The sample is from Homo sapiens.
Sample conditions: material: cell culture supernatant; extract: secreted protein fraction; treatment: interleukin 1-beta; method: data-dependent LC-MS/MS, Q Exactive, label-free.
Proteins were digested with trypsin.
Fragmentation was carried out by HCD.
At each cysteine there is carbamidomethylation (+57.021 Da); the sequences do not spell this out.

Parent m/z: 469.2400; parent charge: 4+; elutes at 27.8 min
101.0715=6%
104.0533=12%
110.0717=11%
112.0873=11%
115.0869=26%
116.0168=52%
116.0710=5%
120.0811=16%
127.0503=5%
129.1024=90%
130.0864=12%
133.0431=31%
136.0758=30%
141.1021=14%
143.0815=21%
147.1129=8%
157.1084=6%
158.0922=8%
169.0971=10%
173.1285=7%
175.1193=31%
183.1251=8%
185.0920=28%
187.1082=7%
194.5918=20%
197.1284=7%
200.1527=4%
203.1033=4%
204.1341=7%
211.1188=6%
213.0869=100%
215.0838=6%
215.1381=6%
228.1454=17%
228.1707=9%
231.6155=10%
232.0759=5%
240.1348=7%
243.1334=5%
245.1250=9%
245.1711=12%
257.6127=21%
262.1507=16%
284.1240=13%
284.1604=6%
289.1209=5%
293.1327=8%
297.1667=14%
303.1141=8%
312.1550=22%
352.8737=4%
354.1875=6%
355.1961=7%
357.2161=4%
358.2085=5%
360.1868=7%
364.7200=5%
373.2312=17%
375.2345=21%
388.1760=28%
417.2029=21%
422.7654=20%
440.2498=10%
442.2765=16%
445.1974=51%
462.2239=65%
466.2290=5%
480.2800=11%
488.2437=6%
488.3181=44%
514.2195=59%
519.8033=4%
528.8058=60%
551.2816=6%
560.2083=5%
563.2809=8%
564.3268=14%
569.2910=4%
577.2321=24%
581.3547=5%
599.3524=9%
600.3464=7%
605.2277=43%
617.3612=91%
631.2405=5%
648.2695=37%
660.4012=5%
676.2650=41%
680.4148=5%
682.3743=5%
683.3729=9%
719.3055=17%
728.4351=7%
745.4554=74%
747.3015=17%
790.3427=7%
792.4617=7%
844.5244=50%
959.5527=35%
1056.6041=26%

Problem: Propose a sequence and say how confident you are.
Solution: RACGCAAAPDVKELLSR
Chance of being right: 0.99
Competing matches: n/a

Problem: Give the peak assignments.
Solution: R-NH3 immonium (112.0873) | internal AA-CO (115.0869) | C(cam) immonium (133.0431) | internal AP-CO (141.1021) | internal AA (143.0815) | y1-H2O (157.1084) | y1-NH3 (158.0922) | internal AP (169.0971) | y1 (175.1193) | internal PD-CO (185.0920) | b3 2+ (194.5918) | a2 (200.1527) | b2-NH3 (211.1188) | internal PD (213.0869) | internal EL-CO (215.1381) | b2 (228.1454) | internal VK (228.1707) | internal AC (232.0759) | internal AAP (240.1348) | internal EL (243.1334) | y2-NH3 (245.1250) | y2 (262.1507) | internal APD (284.1240) | b5 2+ (303.1141) | internal PDV (312.1550) | y9 3+ (352.8737) | internal VKE (357.2161) | y3-NH3 (358.2085) | y6-NH3 2+ (364.7200) | y6 2+ (373.2312) | y3 (375.2345) | b3 (388.1760) | a4 (417.2029) | y7 2+ (422.7654) | internal PDVK (440.2498) | b4 (445.1974) | y8 2+ (480.2800) | y4 (488.3181) | y9-H2O 2+ (519.8033) | y9 2+ (528.8058) | y10 2+ (564.3268) | internal PDVKE (569.2910) | a5 (577.2321) | y5-H2O (599.3524) | b5 (605.2277) | y5 (617.3612) | a6 (648.2695) | b6 (676.2650) | internal PDVKEL (682.3743) | a7 (719.3055) | y6-NH3 (728.4351) | y6 (745.4554) | b7 (747.3015) | y7 (844.5244) | y8 (959.5527) | y9 (1056.6041)